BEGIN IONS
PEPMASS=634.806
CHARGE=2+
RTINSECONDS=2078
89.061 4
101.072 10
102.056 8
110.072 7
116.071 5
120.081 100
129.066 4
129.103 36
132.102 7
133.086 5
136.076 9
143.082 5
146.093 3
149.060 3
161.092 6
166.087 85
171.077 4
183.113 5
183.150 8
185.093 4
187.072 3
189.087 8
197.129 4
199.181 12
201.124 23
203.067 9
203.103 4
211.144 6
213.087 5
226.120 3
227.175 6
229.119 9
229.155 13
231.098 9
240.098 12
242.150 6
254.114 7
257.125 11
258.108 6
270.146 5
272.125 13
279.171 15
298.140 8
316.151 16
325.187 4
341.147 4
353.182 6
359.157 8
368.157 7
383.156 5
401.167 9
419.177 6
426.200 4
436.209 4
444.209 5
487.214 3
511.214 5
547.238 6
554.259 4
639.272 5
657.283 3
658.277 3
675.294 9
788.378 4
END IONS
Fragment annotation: immonium Q = 101.07 | immonium E = 102.06 | immonium F = 120.08 | a2 = 161.09 | y1 = 166.09 | b2-H2O = 171.08 | internal LS-H2O = 183.11 | internal TT-H2O = 185.09 | b2 = 189.09 | internal LS = 201.12 | internal SD = 203.07 | internal TT = 203.10 | internal TE-H2O = 213.09 | internal DL = 229.12 | internal TE = 231.10 | internal EQ-H2O = 240.10 | internal QL = 242.15 | internal QQ = 257.13 | internal EQ = 258.11 | b3-H2O = 272.13 | y2 = 279.17 | internal LSD-H2O = 298.14 | internal LSD = 316.15 | internal TEQ-H2O = 341.15 | internal TEQ = 359.16 | b4-H2O = 401.17 | b4 = 419.18 | internal QLSD = 444.21 | internal TEQQ = 487.21 | b5 = 547.24 | b6-H2O = 657.28 | b6-NH3 = 658.28 | b6 = 675.29 | b7 = 788.38
Putative IDs:
1. STTEQQLSDLF	confident
Modifications: none
Formula: C54H85N13O22
Calculated mass: 1267.5932 Da
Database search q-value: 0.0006
From protein: Putative RNA-binding protein RbpA (rbpA, A0A0K2GGK5)

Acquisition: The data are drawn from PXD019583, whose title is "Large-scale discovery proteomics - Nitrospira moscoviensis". Species sampled: Nitrospira moscoviensis. Sample conditions: strain: M-1; genome: NZ_CP011801.1; material: cells; medium: NOB mineral salts medium with nitrite; setting: membrane bioreactor, steady state; extract: membrane protein fraction (DDM solubilised). Digest: chymotrypsin. Data were collected on Q Exactive.